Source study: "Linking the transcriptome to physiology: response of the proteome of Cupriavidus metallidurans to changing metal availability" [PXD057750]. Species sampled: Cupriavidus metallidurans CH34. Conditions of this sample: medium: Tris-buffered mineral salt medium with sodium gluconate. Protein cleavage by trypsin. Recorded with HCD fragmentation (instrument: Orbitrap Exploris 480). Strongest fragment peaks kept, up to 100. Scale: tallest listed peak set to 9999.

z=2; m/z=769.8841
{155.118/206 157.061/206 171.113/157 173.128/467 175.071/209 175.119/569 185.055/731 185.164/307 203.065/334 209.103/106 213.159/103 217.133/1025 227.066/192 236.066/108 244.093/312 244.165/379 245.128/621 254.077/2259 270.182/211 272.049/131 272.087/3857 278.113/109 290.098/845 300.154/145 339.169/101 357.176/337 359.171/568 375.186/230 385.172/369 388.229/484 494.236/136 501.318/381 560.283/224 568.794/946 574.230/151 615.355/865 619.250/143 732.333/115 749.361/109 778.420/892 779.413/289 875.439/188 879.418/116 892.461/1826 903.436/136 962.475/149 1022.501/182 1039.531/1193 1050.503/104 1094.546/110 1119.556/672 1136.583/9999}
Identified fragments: y(10) at 1136.583; b(3)-H2O at 272.087; y(8) at 892.461; y(9) at 1039.531; PF-CO internal at 217.133; y(10)++ at 568.794; y(7) at 778.420; y(6) at 615.355; b(3) at 290.098; b(2)-H2O at 185.055; y(10)-NH3 at 1119.556; PF internal at 245.128; y(1) at 175.119; PFN internal at 359.171; y(4) at 388.229; y(5) at 501.318; b(4)-H2O at 385.172; b(2) at 203.065; y(10)-NH3++ at 560.283; a(2) at 175.071; y(8)-NH3 at 875.439; y(9)-NH3 at 1022.501; LG internal at 171.113; NY internal at 278.113; PFNYNL internal at 749.361
Peptide: DSSIPFNYNLGGVR
Probability: 0.99
PTMs: none; Calculated mass: 1537.7525 Da; Precursor mass error: +0.7 ppm; Bonds covered: 10 of 13; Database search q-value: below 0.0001; Observed mass: 1537.754 Da; Order taken from the database: D1-S2, G11-V13